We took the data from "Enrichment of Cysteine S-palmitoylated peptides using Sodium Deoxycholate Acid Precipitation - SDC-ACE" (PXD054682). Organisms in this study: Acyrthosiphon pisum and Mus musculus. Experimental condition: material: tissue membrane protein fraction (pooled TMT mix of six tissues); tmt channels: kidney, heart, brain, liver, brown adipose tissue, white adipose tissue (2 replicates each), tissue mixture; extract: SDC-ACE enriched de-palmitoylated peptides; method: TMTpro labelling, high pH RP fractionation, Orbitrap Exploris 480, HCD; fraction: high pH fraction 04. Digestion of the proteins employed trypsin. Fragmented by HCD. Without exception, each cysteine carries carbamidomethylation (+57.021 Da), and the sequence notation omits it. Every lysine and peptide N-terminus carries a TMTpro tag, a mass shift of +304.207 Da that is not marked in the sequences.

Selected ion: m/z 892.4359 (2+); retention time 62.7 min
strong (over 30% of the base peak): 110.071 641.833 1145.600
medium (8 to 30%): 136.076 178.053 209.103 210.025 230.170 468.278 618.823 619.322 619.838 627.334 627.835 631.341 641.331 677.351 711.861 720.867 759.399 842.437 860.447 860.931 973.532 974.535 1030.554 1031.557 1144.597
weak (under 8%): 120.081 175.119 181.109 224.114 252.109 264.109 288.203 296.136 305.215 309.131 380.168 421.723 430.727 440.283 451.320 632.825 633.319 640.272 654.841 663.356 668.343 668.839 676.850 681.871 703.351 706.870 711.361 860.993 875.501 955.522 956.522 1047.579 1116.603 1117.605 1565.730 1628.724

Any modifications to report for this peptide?
No reportable modification.

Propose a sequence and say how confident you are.
YYQTIGNHASYY, probability 99%

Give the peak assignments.
imm H at 110.071, imm Y at 136.076, HA-CO internal at 181.109, HA internal at 209.103, NH-CO internal at 224.114, NH internal at 252.109, HAS internal at 296.136, cleaved tag at 305.215, GNH internal at 309.131, GNHA internal at 380.168, a1 at 440.283, b1 at 468.278, b2 at 631.341, y5 at 640.272, b8++ at 641.331, b9-NH3++ at 668.343, b9-NH3++ iso1 at 668.839, b9++ at 676.850, b10-H2O++ at 711.361, b3 at 759.399, b4-H2O at 842.437, b4 at 860.447, b5-H2O at 955.522, b5-H2O iso1 at 956.522, b5 at 973.532, b5 iso1 at 974.535, b6 at 1030.554, b6 iso1 at 1031.557, a7 at 1116.603, a7 iso1 at 1117.605, b7 at 1144.597